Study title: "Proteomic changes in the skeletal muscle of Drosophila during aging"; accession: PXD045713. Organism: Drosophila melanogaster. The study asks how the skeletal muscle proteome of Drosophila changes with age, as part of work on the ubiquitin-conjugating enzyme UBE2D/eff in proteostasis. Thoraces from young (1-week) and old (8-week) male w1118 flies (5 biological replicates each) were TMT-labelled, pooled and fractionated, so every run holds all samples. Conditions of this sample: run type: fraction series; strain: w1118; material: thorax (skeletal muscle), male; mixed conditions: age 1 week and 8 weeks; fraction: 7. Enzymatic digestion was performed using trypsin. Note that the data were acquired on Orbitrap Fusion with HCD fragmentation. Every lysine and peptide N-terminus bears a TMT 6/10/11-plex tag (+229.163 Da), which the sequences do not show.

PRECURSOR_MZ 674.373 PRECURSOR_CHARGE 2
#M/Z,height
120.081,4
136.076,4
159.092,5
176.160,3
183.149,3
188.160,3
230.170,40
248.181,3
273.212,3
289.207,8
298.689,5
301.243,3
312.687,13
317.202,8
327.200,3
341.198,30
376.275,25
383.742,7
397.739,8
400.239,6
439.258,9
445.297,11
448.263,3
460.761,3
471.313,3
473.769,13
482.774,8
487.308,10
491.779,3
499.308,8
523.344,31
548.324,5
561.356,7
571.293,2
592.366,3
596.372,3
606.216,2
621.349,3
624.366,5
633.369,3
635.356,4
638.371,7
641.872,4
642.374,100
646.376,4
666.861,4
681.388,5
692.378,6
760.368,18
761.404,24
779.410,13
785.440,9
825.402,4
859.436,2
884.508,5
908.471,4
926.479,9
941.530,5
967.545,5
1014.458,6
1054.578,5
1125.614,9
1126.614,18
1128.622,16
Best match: SM[Oxidation]VFDFK (99%)
Elemental formula: C57[13C]8H100N10[15N]2O16S
Bond coverage: 6 of 6
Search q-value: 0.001
From protein: Eucalyptus, isoform B (euc, A0A0B4K7H3)
Residues: 42-48
Species: Drosophila melanogaster
Precursor neutral mass: 1346.731 Da
Order not shown by the fragments: none
Interpreted peaks:
mz,ion
120.08,imm(F)
230.17,whole tag
289.21,a1
317.20,b1
376.28,y1
400.24,b2-CH4SO
499.31,b3-CH4SO
523.34,y2
621.35,y3-NH3
638.37,y3
642.37,prec-CH4SO²⁺
646.38,b4-CH4SO
761.40,b5-CH4SO
785.44,y4
825.40,b5
884.51,y5
908.47,b6-CH4SO
967.55,y6-CH4SO